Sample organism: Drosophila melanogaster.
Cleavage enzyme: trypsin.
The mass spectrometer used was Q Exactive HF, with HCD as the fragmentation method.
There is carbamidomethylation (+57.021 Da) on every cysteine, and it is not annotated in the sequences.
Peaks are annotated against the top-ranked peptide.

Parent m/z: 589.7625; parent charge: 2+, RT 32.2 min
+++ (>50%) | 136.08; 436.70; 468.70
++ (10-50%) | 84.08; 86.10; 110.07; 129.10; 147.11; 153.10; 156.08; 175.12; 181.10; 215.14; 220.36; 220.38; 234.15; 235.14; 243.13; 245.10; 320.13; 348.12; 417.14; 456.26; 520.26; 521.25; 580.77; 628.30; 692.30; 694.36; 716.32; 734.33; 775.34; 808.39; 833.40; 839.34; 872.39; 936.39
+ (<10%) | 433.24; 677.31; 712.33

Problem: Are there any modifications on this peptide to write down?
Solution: Yes, specifically oxidation on M4 and oxidation on M9.

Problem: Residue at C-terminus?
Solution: Arginine, R.

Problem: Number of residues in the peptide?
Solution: Length: 10 residues.

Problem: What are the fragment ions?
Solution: immonium L/I at 86.10, y1 at 175.12, a2 at 215.14, b2 at 243.13, int PM[+15.9949]GD at 417.14, y8-CH4SO^2 at 436.70, y4-CH4SO at 456.26, y8^2 at 468.70, y4 at 520.26, y6 at 692.30, y7-CH4SO at 775.34, y7 at 839.34, y8-CH4SO at 872.39, y8 at 936.39

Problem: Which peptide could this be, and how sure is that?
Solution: LEPM[+15.9949]GDPTM[+15.9949]R
Assignment confidence: confident, 99%